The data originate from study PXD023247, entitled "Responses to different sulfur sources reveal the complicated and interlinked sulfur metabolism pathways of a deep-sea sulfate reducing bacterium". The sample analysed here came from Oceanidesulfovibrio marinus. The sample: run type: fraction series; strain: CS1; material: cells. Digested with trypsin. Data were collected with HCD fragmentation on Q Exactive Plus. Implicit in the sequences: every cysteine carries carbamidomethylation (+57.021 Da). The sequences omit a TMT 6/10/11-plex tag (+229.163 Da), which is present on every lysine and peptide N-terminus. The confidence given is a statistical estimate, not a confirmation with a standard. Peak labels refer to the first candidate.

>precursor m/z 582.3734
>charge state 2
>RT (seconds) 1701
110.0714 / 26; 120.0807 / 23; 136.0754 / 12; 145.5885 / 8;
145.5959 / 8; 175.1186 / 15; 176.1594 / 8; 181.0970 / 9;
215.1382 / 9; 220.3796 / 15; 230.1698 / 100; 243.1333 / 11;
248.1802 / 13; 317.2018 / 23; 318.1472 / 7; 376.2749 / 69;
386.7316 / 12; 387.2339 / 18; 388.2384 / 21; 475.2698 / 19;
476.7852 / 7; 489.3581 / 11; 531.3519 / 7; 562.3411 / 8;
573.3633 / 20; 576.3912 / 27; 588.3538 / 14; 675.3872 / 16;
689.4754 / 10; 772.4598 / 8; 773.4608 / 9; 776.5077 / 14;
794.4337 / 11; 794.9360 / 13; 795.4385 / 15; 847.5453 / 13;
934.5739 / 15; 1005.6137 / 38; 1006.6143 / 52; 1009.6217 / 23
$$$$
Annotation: {"y1": 376.2749, "y2": 489.3581, "y3": 576.3912, "y4": 689.4754, "y5": 776.5077, "y6": 847.5453, "b1": 317.2018, "b2": 388.2384, "b3": 475.2698, "b4": 588.3538, "b5": 675.3872, "prec-H2O²⁺": 573.3633, "tag ion": 230.1698}
First choice: SASISLK, 0.99
Calculated mass: 1162.7327 Da
Mass error: -0.4 ppm
Backbone bonds with an ion: 6 of 6
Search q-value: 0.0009
Source protein: Neelaredoxin (DQK91_14115, A0A6P1ZET7)
Termini: one end was not made by the enzyme
Residues the ladder does not order: none